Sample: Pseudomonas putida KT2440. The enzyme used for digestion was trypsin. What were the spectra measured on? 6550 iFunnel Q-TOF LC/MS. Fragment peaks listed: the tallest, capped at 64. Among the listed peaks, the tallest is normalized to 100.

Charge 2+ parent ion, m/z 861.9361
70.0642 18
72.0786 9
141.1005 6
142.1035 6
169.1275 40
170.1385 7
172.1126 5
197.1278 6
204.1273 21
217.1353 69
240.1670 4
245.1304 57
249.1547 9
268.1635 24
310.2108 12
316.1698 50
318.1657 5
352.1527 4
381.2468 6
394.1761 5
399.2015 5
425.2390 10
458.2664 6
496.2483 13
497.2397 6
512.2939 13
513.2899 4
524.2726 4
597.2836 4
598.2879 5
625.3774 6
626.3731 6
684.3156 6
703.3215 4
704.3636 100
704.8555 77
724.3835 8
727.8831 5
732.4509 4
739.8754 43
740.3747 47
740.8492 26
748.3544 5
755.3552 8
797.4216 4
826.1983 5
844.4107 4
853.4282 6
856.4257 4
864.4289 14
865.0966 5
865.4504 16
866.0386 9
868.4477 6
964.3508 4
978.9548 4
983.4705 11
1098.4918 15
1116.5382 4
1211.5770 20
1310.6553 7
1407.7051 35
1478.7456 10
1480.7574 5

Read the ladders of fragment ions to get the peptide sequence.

The precursor appears at m/z 861.9361 with charge 2+; its neutral mass is 1721.858 Da.

Series: y; read from: C-terminus; start: water plus a proton (19.018):
y 496.2483: +477.2305 = a gap, left open
y 597.2836: +101.0353 = T
y 684.3156: +87.0320 = S
y 755.3552: +71.0396 = A
y 868.4477: +113.0925 = L/I
y 983.4705: +115.0228 = D
y 1098.4918: +115.0213 = D
y 1211.5770: +113.0852 = L/I
y 1310.6553: +99.0783 = V
y 1407.7051: +97.0498 = P
y 1478.7456: +71.0405 = A
The last y ion falls 244.12 short of MH+, which corresponds to a gap (could be F + P, or L/I + M, in either order)

The b series is read from the N-terminus and starts from a proton (1.007):
b2 245.1304: +244.1231 = a gap (could be F + P, or L/I + M, in either order)
b3 316.1698: +71.0394 = A
b5 512.2939: +196.1241 = a gap (could be P + V, in either order)
b6 625.3774: +113.0835 = L/I

From these steps alone: [gap 244.1231]APVLDDLAST[gap 477.2305]. L = Leu or Ile.

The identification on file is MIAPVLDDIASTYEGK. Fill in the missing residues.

- MI: calculated 244.125, observed 244.1231
- YEGK: calculated 477.222, observed 477.2305
Calculated mass 1721.855 Da; observed 1721.858 Da.

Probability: 90%
Assigned peaks: 704.36: y13^2+, 217.14: a2, 245.13: b2, 316.17: b3, 740.37: y14^2+ isotope, 739.88: y14^2+, 1407.71: y13, 1211.58: y11, 70.06: imm. P, 1098.49: y10, 512.29: b5, 496.25: y4, 310.21: int. PVL, 983.47: y9, 1478.75: y14, 425.24: int. PVLD, 72.08: imm. V, 755.36: y7, 1310.66: y12, 625.38: b6, 853.43: prec-17^2+, 868.45: y8, 197.13: int. PV, 684.32: y6, 597.28: y5, 352.15: int. STY